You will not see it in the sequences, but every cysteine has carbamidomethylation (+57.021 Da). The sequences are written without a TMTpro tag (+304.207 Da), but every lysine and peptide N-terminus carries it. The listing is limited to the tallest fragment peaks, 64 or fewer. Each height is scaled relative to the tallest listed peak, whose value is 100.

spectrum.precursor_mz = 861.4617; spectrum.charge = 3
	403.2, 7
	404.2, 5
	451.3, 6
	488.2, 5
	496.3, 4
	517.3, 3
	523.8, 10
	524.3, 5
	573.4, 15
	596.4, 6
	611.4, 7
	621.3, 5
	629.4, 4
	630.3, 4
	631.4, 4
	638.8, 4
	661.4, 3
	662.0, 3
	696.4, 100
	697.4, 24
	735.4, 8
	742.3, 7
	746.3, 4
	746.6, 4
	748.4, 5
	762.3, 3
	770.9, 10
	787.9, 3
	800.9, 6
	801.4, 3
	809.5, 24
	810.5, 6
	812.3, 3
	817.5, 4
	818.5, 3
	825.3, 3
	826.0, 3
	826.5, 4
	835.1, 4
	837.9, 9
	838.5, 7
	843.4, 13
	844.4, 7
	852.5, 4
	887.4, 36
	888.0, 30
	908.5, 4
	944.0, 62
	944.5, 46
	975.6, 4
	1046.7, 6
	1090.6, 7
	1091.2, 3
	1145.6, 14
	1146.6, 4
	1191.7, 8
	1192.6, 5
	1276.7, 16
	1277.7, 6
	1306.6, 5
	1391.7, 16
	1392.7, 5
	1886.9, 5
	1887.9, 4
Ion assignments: 403.2 y3 +VER, 696.4 y6 +PPV, 809.5 y7 +L, 908.5 y8 +V, 1191.7 y11 +PDA, 596.4 y11 2+, 1306.6 y12 +D, 975.6 b6, 1046.7 b7 +A, 523.8 b7 2+, 1145.6 b8 +V, 573.4 b8 2+, 1276.7 b9 +M, 1391.7 b10 +D, 837.9 b13 2+ +PDA, 887.4 b14 2+ +V, 1886.9 b15 +L, 944.0 b15 2+, 1090.6 b18 2+ +PPV, 697.4 y6 M+1, 810.5 y7 M+1, 1146.6 b8 M+1, 1192.6 y11 M+1, 1277.7 b9 M+1, 1392.7 b10 M+1, 1887.9 b15 M+1
Best hit: DIAEEIAVMDPDAVLPPVVER
Est. probability: 0.90
Chemical formula: C108[13C]7H189N25[15N]2O37S
Intensity explained: 62%
Bonds covered: 9 of 20
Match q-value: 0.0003
Protein's organism: Streptomyces formicae
Neutral mass: 2581.363 Da

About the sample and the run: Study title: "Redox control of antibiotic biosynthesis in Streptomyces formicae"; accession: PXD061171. Sample species: Streptomyces formicae. Sample conditions: material: whole-cell biomass; medium: SFM agar; time: 5 days growth. Protease for the digest: trypsin. Instrument: Orbitrap Eclipse, CID. Expect fragment mass errors of up to 0.5 m/z.